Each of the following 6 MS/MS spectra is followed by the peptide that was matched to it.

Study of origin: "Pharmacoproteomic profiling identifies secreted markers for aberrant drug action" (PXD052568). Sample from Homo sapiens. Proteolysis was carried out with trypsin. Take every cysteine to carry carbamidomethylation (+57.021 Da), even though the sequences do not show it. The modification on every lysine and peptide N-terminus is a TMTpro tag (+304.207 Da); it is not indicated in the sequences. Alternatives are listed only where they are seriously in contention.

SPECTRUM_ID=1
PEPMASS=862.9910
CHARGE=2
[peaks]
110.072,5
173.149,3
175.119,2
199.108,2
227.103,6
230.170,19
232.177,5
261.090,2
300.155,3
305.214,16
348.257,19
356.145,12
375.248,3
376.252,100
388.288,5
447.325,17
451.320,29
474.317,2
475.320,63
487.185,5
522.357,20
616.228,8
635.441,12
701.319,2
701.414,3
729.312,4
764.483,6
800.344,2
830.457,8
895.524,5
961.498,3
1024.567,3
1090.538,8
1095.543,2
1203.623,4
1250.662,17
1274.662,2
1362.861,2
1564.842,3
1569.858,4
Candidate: AVPEEMELAK
Confidence in the match: confident, 99%
Mods: only the fixed ones
Explained intensity: 86%
Bond coverage: 8 of 9
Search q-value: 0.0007
Species: Homo sapiens
Observed mass: 1723.967 Da
Annotation: {"376.252": "b1", "475.320": "b2", "451.320": "y1", "522.357": "y2", "348.257": "a1", "1250.662": "y8", "447.325": "a2", "305.214": "whole tag", "635.441": "y3", "356.145": "internal PEE", "1090.538": "b7", "616.228": "internal PEEME", "830.457": "b5", "227.103": "internal PE", "764.483": "y4", "487.185": "internal PEEM", "895.524": "y5", "1203.623": "b8", "729.312": "internal PEEMEL", "701.414": "b4", "1024.567": "y6", "961.498": "b6", "1274.662": "b9", "199.108": "internal PE-CO", "261.090": "internal EM"}

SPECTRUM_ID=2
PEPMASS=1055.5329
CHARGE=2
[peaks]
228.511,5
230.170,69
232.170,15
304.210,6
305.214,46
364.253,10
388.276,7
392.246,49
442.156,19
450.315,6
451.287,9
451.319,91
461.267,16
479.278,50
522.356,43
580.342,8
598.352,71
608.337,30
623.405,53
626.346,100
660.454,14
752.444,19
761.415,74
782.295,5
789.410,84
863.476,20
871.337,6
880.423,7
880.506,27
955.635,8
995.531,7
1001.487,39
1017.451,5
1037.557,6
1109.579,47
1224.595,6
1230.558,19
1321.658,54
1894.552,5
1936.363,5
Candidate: SSFYPDGGDQETAK
Confidence in the match: confident, 99%
Mods: only the fixed ones
Explained intensity: 85%
Bond coverage: 12 of 13
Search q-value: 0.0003
Species: Homo sapiens
Observed mass: 2109.051 Da
Annotation: {"626.346": "b3", "451.319": "y1", "789.410": "b4", "761.415": "a4", "598.352": "a3", "1321.658": "y10", "623.405": "y3", "479.278": "b2", "392.246": "b1", "1109.579": "y8", "305.214": "whole tag", "522.356": "y2", "1001.487": "b6", "608.337": "b3-H2O", "880.506": "y5", "863.476": "y5-NH3", "442.156": "internal PDGGD", "1230.558": "b9", "752.444": "y4", "461.267": "b2-H2O", "364.253": "a1", "451.287": "a2", "995.531": "y6", "1224.595": "y9"}

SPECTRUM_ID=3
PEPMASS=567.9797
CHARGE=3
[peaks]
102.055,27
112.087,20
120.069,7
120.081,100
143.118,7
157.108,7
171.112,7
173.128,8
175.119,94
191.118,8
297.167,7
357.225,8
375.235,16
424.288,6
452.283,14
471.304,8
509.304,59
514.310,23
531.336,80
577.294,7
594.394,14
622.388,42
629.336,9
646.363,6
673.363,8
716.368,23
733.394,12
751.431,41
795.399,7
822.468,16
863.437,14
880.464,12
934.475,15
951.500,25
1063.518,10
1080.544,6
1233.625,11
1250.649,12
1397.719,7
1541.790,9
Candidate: FGLEAFSDSLRR
Confidence in the match: confident, 99%
Mods: only the fixed ones
Explained intensity: 89%
Bond coverage: 9 of 11
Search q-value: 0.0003
Species: Homo sapiens
Observed mass: 1700.917 Da
Annotation: {"120.081": "F immonium", "175.119": "y1", "531.336": "y4", "509.304": "b2", "622.388": "b3", "751.431": "b4", "102.055": "E immonium", "951.500": "y8", "514.310": "y4-NH3", "716.368": "y6-NH3", "112.087": "R-NH3 immonium", "822.468": "b5", "934.475": "y8-NH3", "452.283": "b1", "863.437": "y7-NH3", "594.394": "a3", "880.464": "y7", "733.394": "y6", "1250.649": "y11", "1233.625": "y11-NH3", "1063.518": "y9-NH3", "629.336": "y5-NH3", "357.225": "internal SLR", "143.118": "internal GL-CO", "171.112": "internal GL", "157.108": "y1-H2O", "646.363": "y5", "424.288": "a1", "1080.544": "y9"}

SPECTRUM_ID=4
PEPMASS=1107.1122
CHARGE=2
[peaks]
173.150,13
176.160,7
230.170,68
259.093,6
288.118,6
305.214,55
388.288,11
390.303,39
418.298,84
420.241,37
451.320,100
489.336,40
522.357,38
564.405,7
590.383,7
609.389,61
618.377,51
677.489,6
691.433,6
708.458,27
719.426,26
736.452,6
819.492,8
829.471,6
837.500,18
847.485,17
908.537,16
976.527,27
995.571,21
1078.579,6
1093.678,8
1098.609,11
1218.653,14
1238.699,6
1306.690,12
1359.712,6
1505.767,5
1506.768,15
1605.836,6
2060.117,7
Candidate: LAETQEEISAEVSAK
Confidence in the match: confident, 99%
Mods: only the fixed ones
Explained intensity: 74%
Bond coverage: 13 of 14
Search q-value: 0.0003
Species: Homo sapiens
Observed mass: 2212.210 Da
Annotation: {"451.320": "y1", "418.298": "b1", "609.389": "y3", "305.214": "whole tag", "618.377": "b3", "489.336": "b2", "390.303": "a1", "522.357": "y2", "708.458": "y4", "976.527": "b6", "719.426": "b4", "995.571": "y7", "837.500": "y5", "847.485": "b5", "908.537": "y6", "1218.653": "b8", "819.492": "y5-H2O", "590.383": "a3", "691.433": "y4-NH3", "829.471": "b5-H2O", "259.093": "internal EE", "288.118": "internal SAE", "1505.767": "b11"}

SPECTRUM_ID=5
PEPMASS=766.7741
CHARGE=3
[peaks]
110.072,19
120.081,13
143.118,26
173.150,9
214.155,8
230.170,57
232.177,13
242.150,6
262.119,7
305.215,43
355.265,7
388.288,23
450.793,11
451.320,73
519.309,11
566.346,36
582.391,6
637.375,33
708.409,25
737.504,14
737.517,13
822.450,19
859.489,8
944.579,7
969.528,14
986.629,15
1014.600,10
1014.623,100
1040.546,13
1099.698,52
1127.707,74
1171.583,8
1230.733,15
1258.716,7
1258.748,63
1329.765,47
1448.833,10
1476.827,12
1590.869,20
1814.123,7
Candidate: KYNIMAFNAADK
Confidence in the match: confident, 99%
Mods: only the fixed ones
Explained intensity: 65%
Bond coverage: 11 of 11
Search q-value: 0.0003
Species: Homo sapiens
Observed mass: 2297.300 Da
Annotation: {"1014.623": "b3", "1127.707": "b4", "451.320": "y1", "1258.748": "b5", "1329.765": "b6", "305.215": "whole tag", "566.346": "y2", "637.375": "y3", "708.409": "y4", "1590.869": "b8", "822.450": "y5", "986.629": "a3", "969.528": "y6", "737.517": "b1", "120.081": "F immonium", "1476.827": "b7", "450.793": "b2++", "262.119": "internal FN"}

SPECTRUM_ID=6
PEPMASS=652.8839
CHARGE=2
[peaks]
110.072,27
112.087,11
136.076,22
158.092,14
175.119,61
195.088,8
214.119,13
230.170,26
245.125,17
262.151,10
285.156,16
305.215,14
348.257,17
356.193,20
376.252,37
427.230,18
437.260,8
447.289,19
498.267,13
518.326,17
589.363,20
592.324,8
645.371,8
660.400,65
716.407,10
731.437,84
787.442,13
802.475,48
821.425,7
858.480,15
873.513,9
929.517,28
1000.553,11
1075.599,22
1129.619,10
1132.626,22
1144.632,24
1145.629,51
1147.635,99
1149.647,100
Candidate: AAAAAAAAAVSR
Confidence in the match: confident, 99%
Mods: only the fixed ones
Explained intensity: 52%
Bond coverage: 10 of 11
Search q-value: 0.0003
Species: Homo sapiens
Observed mass: 1303.753 Da
Annotation: {"731.437": "b6", "660.400": "b5", "175.119": "y1", "802.475": "b7", "376.252": "b1", "929.517": "y11", "589.363": "b4", "447.289": "b2", "348.257": "a1", "245.125": "y2-NH3", "518.326": "b3", "285.156": "internal AAAA", "858.480": "y10", "305.215": "whole tag", "158.092": "y1-NH3", "214.119": "internal AAA", "787.442": "y9", "112.087": "R-NH3 immonium", "716.407": "y8", "262.151": "y2", "873.513": "b8", "645.371": "y7"}